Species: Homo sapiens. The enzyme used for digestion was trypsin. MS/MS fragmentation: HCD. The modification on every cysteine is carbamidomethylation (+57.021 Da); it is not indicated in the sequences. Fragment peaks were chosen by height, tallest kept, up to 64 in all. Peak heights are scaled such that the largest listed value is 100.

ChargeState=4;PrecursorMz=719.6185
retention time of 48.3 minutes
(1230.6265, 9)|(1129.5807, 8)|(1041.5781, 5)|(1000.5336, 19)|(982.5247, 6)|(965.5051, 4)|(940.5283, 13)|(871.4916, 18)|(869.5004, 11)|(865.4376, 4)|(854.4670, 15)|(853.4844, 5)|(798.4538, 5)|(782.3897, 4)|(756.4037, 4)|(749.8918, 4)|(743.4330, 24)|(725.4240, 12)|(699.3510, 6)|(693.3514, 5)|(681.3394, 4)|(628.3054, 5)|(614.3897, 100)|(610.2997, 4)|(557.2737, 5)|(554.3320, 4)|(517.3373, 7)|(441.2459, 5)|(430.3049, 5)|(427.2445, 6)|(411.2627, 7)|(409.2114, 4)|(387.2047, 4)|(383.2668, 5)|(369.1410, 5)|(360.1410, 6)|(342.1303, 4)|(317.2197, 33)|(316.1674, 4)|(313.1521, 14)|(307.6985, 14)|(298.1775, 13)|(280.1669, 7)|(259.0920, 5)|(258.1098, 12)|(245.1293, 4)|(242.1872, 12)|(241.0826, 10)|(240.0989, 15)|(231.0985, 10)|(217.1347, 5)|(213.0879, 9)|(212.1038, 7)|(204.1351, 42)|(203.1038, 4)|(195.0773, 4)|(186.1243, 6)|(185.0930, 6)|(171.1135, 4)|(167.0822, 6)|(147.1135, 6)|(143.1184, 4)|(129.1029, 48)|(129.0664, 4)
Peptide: LKPNTPFAATSSMGLETEEQEPSIIGK [secure]
Modifications: none
Error: +4.4 ppm
Intensity explained: 90%
Bonds covered: 16 of 26
Protein: Protein-glutamine gamma-glutamyltransferase E (TGM3, Q08188)
Species: Homo sapiens
Measured neutral mass: 2874.445 Da
Fragment ions:
- y6, 614.3897
- y1-H2O, 129.1029
- y2, 204.1351
- y3, 317.2197
- y7, 743.4330
- y9, 1000.5336
- y8, 871.4916
- y8-NH3, 854.4670
- int. EQ-H2O, 240.0989
- y6²⁺, 307.6985
- int. PNT, 313.1521
- int. PSI, 298.1775
- b9, 940.5283
- y7-H2O, 725.4240
- b2, 242.1872
- int. EQ, 258.1098
- int. ET, 231.0985
- int. EE-H2O, 241.0826
- y11, 1230.6265
- int. ET-H2O, 213.0879
- y10, 1129.5807
- int. PN, 212.1038
- int. PSI-H2O, 280.1669
- int. PSII, 411.2627
- y5, 517.3373
- y9-H2O, 982.5247
- int. PS-H2O, 167.0822
- y1, 147.1135
- int. PS, 185.0930
- y8-H2O²⁺, 427.2445
- int. ETE, 360.1410
- y2-H2O, 186.1243
- y4, 430.3049
- b14-H2O²⁺, 693.3514
- b7, 798.4538
- int. PNTPF, 557.2737
- int. KPNT, 441.2459
- int. PF-CO, 217.1347
- b10, 1041.5781
- y8-H2O, 853.4844
- int. EE, 259.0920
- int. PF, 245.1293
- int. GL-CO, 143.1184
- int. ETE-H2O, 342.1303
- int. ET-CO, 203.1038
- int. GL, 171.1135
- int. PFAA, 387.2047
- int. PFA, 316.1674
- b15-H2O²⁺, 749.8918
- b5, 554.3320
- b17-NH3²⁺, 865.4376